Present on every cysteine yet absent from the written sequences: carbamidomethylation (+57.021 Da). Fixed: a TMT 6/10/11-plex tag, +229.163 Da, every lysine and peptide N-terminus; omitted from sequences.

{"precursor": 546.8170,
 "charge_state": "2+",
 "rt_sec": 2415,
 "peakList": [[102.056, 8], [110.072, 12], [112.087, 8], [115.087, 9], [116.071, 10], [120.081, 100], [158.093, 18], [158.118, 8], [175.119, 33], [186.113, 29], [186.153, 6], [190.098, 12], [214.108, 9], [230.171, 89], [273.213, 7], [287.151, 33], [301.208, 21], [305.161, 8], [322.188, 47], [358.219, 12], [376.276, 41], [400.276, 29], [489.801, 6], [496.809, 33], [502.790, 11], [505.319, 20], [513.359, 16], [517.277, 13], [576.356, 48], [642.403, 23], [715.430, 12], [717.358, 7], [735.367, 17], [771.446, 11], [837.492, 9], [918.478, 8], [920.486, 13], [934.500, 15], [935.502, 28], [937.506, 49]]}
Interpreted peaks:
y1 +R 175.119
y2 +F 322.188
b1 +A 301.208
b2 +V 400.276
b3 +I 513.359
b4 +E 642.403
b5 +E 771.446
y1-17 158.093
y2-17 305.161
a1 273.213
immonium E 102.056
immonium R-17 112.087
immonium F 120.081
whole tag 230.171
Shortlist:
* AVIEEFR: 0.99
Mods: only the fixed ones | Molecular formula: C47[13C]4H82N11[15N]O14 | Calculated mass: 1091.6178 Da | Matched intensity: 47% | Backbone bonds with an ion: 6 of 6 | Taxon: Mus musculus | Order taken from the database: none

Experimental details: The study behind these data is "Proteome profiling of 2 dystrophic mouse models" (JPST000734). Species of origin: Mus musculus. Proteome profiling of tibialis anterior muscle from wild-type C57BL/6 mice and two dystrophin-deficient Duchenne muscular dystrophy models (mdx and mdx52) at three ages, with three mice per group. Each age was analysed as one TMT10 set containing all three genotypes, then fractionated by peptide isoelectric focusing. The digest was prepared with trypsin. The spectra come from Q Exactive, and fragmentation was by HCD.